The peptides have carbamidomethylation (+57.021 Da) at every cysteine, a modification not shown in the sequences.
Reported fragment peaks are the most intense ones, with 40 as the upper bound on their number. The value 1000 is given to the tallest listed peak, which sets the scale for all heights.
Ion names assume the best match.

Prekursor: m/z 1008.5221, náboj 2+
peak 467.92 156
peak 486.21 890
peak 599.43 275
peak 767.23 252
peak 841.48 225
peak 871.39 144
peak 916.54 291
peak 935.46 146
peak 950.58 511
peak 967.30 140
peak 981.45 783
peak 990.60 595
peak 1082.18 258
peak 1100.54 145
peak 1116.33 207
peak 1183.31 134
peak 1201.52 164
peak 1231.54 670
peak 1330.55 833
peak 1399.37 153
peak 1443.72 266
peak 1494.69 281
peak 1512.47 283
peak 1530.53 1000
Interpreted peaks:
y4 or b5	486.21
y5	599.43
b8-H2O	767.23
y8	916.54
b10-H2O	981.45
b11	1100.54
y10	1116.33
b12-H2O	1183.31
b12	1201.52
y11	1231.54
y12	1330.55
y13	1443.72
y14 or b15	1530.53
Call: EDGLASIVDVTTSELPIEK 99%
Chemical formula: C87H146N20O34
Matched intensity: 67%
Bond coverage: 7 of 18
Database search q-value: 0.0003
Measured neutral mass: 2015.030 Da

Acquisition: In terms of species, the sample is from Oryza sativa. Sample details: material: undifferentiated cultured cells; extract: tryptic digest. Proteins were subjected to digestion with trypsin. The mass spectrometer was LTQ Orbitrap. Expect fragment mass errors of up to 0.5 m/z.